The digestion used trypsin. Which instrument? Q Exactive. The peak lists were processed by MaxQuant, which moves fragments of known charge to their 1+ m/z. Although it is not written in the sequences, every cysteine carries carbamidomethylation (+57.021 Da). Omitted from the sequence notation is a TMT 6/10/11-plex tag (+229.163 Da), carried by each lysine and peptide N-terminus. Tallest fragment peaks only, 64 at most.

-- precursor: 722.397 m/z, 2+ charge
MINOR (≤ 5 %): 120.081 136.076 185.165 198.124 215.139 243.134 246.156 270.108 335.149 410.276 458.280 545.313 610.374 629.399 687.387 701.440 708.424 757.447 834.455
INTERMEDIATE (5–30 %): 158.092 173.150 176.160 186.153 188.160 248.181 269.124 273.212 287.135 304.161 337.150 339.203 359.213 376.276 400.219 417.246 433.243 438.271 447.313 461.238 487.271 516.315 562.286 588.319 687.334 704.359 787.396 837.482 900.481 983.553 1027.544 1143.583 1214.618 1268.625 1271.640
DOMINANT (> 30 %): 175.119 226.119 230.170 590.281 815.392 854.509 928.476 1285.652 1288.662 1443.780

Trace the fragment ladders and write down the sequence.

Neutral mass 1442.779 Da (precursor m/z 722.397, 2+).

From a start of water plus a proton (19.018), the y ions read from the C-terminal end:
y1 175.119: +156.101 = R
y2 304.161: +129.042 = E
y3 417.246: +113.085 = L/I
y4 516.315: +99.069 = V
y5 629.399: +113.084 = L/I
y7 854.509: +225.110 = a gap that fits P + Q (order open)
y8 983.553: +129.044 = E
y9 1143.583: +160.030 = C(+57.02)
Subtracting the last y ion from MH+: 300.20 = A with the terminal +229.16

The b series goes from the N-terminus, and its starting value is a proton (1.007):
b2 461.238: +460.231 = a gap that fits A + C(+57.02), after taking off the terminal +229.16 (order open)
b3 590.281: +129.043 = E
b4 687.334: +97.053 = P
b5 815.392: +128.058 = Q
b6 928.476: +113.084 = L/I
b7 1027.544: +99.068 = V
Subtracting water and the last b ion from MH+: 398.23 = a gap, left open

Peptide matched to the spectrum: ACEPQLVLER, computed mass 1442.775 Da. The masses do not tell L from I, so that choice is not read from the ladders.

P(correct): 0.99
Matched peaks: y1 175.119, y2 304.161, y3 417.246, y4 516.315, y5 629.399, y7 854.509, y8 983.553, y9 1143.583, b2 461.238, b3 590.281, b4 687.334, b5 815.392, b6 928.476, b7 1027.544, y1-17 158.092, y2-17 287.135, y3-17 400.219, y7-17 837.482, a1 273.212, a2 433.243, a3 562.286, a5 787.396, a6 900.481, parent 1443.780, int(PQ-28) 198.124, int(LE-28) 215.139, int(PQ) 226.119, int(LE) 243.134, int(PQL) 339.203, int(PQLV) 438.271, tag ion 230.170